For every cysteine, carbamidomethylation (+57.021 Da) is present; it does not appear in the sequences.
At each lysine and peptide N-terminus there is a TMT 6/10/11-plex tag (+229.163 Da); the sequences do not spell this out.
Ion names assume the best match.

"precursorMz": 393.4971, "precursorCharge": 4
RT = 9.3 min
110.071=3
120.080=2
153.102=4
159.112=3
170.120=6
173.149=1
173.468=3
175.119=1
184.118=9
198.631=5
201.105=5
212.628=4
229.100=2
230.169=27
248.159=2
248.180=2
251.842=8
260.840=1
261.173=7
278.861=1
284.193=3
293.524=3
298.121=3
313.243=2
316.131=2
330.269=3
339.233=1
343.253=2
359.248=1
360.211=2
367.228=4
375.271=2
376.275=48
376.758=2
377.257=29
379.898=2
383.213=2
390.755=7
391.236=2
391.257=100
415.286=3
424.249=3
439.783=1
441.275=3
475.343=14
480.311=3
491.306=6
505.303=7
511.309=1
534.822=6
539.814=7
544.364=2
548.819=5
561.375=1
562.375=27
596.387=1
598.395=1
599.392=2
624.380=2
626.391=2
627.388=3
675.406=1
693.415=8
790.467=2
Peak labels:
* 376.275 = y1 +K
* 475.343 = y2 +V
* 562.375 = y3 +S
* 693.415 = y4 +M
* 790.467 = y5 +P
* 367.228 = b1 +H
* 184.118 = b1^2
* 424.249 = b2 +G
* 212.628 = b2^2
* 391.257 = b3^2 +K
* 261.173 = b3^3
* 439.783 = b4^2 +P
* 293.524 = b4^3
* 505.303 = b5^2 +M
* 548.819 = b6^2 +S
* 359.248 = y1-NH3
* 544.364 = y3-H2O
* 675.406 = y4-H2O
* 539.814 = b6-H2O^2
* 339.233 = a1
* 201.105 = int PM-CO
* 229.100 = int PM
* 298.121 = int PMS-H2O
* 316.131 = int PMS
* 415.286 = int GK
* 110.071 = imm H
* 230.169 = whole tag
Peptide call: HGKPMSVK (confidence 99%)
Mods: only the fixed ones
Formula: C62[13C]12H126N15[15N]3O16S
Matched intensity: 70%
Bonds covered: 7 of 7
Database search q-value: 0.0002
Protein: Putative proteasome protein (CTHT_0010260, G0S0J7)
Neutral mass: 1569.959 Da

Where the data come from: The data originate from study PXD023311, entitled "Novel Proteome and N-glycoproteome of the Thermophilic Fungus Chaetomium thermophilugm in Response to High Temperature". Origin (species): Thermochaetoides thermophila. Sample conditions: strain: CGMCC 3.17990; material: mycelium; medium: CCM medium; time: 3 days growth; temperature: 30, 50 and 55 °C mixed in one TMT set; fraction: 9. The protease here was trypsin. Instrument used: Q Exactive Plus. Fragmentation used: HCD.